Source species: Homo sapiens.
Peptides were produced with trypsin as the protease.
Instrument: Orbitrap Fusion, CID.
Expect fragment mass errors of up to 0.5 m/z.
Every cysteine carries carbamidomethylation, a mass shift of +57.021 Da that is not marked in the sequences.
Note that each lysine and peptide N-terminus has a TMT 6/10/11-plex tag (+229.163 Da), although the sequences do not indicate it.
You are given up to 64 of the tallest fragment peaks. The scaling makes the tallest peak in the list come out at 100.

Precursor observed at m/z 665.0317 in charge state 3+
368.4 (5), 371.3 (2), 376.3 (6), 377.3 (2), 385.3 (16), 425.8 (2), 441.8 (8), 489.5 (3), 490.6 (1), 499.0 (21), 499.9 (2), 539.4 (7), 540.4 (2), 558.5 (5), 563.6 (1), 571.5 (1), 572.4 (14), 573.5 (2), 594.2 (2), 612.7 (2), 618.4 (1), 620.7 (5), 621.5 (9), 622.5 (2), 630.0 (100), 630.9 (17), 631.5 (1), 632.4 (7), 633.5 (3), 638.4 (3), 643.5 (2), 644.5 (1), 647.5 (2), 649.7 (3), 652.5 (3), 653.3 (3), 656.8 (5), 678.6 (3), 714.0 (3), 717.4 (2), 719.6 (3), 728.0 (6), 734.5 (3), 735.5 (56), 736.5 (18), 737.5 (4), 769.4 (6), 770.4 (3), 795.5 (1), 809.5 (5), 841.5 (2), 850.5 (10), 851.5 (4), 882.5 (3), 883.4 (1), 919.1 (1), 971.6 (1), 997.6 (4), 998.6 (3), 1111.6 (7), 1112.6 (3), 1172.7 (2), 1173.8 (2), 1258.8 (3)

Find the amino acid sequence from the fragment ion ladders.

Precursor record: m/z 665.0317 | charge 3+ | neutral mass 1992.073 Da.

With water plus a proton (19.018) as the starting point, the y ladder from the C-terminus reads:
y1 376.3: +357.3 = K(+229.16)
y2 539.4: +163.1 = Y
y3 638.4: +99.0 = V
y4 735.5: +97.1 = P
y5 850.5: +115.0 = D
y6 997.6: +147.1 = F
y7 1111.6: +114.0 = N
Taking the last y ion from MH+ leaves 881.5 = an unresolved gap

b ladder, read from the N-terminal end, beginning with a proton (1.007):
b? 632.4: +631.4 = an unresolved gap
b? 769.4: +137.0 = H
b? 882.5: +113.1 = L/I
b? 1258.8: +376.3 = an unresolved gap

So far the sequence reads <631.4>HLNFDPVYK, with masses in place of the unread parts. L is written for L/I.

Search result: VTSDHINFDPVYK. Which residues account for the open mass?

- (+229.16)-VTSD: calculated 631.338, observed 631.4
Calculated mass 1992.072 Da; observed 1992.073 Da.

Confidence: high, 99%
Marked peaks:
y1	376.3
y2	539.4
y3	638.4
y4	735.5
y4++	368.4
y5	850.5
y6	997.6
y7	1111.6
b4	632.4
b5	769.4
b5++	385.3
b6	882.5
b6++	441.8
b7++	499.0
b8++	572.4
b9	1258.8
b9++	630.0
b10++	678.6
b11++	728.0
b12++	809.5
y2 13C	540.4
b4 13C	633.5
y4 13C	736.5
b5 13C	770.4
y5 13C	851.5
b6 13C	883.4
y6 13C	998.6
y7 13C	1112.6